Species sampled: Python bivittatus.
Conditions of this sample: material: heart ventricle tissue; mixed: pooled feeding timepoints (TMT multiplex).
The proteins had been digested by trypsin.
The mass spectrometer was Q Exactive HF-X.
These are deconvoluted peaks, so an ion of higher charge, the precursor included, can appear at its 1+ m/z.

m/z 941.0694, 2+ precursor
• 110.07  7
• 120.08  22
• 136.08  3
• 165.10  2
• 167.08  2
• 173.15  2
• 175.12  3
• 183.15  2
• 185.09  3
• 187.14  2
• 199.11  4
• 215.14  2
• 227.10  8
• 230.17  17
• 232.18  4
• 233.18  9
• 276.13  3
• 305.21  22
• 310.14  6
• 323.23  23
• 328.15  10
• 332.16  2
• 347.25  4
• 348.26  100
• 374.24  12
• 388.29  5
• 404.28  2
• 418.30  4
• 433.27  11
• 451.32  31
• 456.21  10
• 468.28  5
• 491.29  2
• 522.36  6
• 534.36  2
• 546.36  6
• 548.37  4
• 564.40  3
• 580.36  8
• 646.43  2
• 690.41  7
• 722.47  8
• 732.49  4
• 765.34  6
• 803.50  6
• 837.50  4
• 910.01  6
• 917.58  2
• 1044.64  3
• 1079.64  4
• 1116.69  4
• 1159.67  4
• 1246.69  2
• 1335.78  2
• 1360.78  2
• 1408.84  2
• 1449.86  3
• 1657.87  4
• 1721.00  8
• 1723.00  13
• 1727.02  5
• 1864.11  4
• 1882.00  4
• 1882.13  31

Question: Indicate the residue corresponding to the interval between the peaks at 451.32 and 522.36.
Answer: The interval measures 71.04 and matches alanine (A), residue mass 71.04.

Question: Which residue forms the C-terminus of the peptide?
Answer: Lysine (K).

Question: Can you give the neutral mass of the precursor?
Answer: First m/z − 1.00728, then × 2: 1880.124 Da.

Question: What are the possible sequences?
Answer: (tmtpro)-QLGSILQDSLAK(tmtpro), probability 99%

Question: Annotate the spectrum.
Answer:
- intact tag, 305.21
- b1, 433.27
- y1, 451.32
- y2, 522.36
- b2, 546.36
- b4, 690.41
- y4, 722.47
- b5, 803.50
- y5, 837.50
- b7, 1044.64
- b8, 1159.67
- b9, 1246.69
- y10, 1335.78

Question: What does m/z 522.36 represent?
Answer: Peak at m/z 522.36, assigned y2: the last 2 residues (AK), charge 1+.

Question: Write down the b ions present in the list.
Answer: b1, b2, b4, b5, b7, b8 and b9.